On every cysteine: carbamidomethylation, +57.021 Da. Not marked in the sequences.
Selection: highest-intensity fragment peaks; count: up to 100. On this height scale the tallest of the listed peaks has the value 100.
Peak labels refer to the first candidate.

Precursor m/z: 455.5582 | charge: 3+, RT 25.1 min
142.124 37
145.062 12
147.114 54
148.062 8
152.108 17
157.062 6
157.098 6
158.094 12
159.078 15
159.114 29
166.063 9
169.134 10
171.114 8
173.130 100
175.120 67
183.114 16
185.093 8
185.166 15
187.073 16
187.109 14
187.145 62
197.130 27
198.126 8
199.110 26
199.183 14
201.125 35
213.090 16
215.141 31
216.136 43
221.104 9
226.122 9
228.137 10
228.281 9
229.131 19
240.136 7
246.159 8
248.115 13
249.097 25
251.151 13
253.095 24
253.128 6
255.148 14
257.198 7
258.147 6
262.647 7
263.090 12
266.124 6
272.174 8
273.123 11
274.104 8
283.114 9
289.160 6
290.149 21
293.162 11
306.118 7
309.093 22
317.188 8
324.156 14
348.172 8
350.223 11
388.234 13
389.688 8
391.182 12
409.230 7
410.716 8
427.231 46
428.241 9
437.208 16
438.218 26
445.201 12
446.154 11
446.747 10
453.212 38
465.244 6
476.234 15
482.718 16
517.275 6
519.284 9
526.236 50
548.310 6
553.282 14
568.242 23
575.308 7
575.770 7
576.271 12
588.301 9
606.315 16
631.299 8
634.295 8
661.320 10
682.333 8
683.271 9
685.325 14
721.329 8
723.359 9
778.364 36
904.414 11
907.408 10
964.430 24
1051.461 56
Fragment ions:
a2+: 187.145
y10+: 1051.461
y10++: 526.236
y7+: 778.364
b2+: 215.141
b2-H2O+: 197.130
y9+: 964.430
y9++: 482.718
y5+: 606.315
y3+: 391.182
y8-H2O++: 445.201
y2+: 263.090
y8+: 907.408
y4+: 519.284
y5-H2O+: 588.301
int SGE: 274.104
y1+: 148.062
y7++: 389.688
y11++: 575.770
Peptide candidates: {"LTVSGEGDSKKDE": "very strong, 99%"}
Molecular formula: C55H93N15O25
Precursor error: +4.4 ppm
Intensity explained: 24%
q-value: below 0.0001
Taxon: Bombyx mori

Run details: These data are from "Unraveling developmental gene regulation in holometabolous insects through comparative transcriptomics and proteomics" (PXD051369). Sampled organism(s): Bombyx mori. Sample conditions: material: whole animal; time: egg, freshly laid (white); stage: egg. Enzyme used for proteolysis: trypsin. Instrument: Orbitrap Exploris 480, HCD.